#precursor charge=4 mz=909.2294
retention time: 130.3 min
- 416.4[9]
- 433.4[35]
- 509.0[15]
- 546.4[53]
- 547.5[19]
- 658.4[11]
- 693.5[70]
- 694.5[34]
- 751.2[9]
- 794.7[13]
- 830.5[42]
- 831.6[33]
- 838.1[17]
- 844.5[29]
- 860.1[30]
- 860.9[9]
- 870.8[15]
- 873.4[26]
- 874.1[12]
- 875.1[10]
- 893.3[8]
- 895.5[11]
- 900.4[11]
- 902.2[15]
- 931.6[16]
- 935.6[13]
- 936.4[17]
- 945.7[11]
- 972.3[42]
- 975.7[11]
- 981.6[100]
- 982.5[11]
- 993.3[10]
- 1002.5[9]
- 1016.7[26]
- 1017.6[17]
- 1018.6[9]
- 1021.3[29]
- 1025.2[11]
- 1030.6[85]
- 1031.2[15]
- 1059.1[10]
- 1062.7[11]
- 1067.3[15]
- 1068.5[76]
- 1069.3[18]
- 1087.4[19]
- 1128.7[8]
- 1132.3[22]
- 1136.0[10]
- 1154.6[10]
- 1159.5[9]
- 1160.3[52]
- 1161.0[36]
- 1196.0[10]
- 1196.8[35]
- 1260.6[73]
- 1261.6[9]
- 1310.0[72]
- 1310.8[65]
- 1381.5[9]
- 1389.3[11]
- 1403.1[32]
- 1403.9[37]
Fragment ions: [(433.4, "y2 +GK[TMT6plex]"), (546.4, "y3 +L"), (693.5, "y4 +F"), (830.5, "y5 +H"), (1016.7, "y6 +W"), (509.0, "y6++"), (658.4, "b4"), (844.5, "b6 +SV"), (931.6, "b7 +S"), (902.2, "b13++"), (945.7, "b14++ +S"), (1002.5, "b15++ +N"), (1067.3, "b16++ +E"), (1196.0, "b18++ +EE"), (1310.0, "b20++ +QV"), (1403.1, "b21++ +W"), (416.4, "y2-NH3"), (547.5, "y3 isotope"), (694.5, "y4 isotope"), (1017.6, "y6 isotope")]
Putative IDs:
1. [TMT6plex]-SLVESVSSSPNK[TMT6plex]ESNEEEQVWHFLGK[TMT6plex] (near certain, 99%)
Monoisotopic mass: 3632.8931 Da
Precursor mass error: -1.3 ppm
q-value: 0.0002
Protein match: Inorganic pyrophosphatase 2, mitochondrial (PPA2, Q9H2U2)
Organism: Homo sapiens

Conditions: Sample organism: Homo sapiens. Proteolysis: trypsin. Run on Orbitrap Fusion Lumos, fragmented with CID. Fragments were measured at unit resolution, so match them within 0.5 m/z.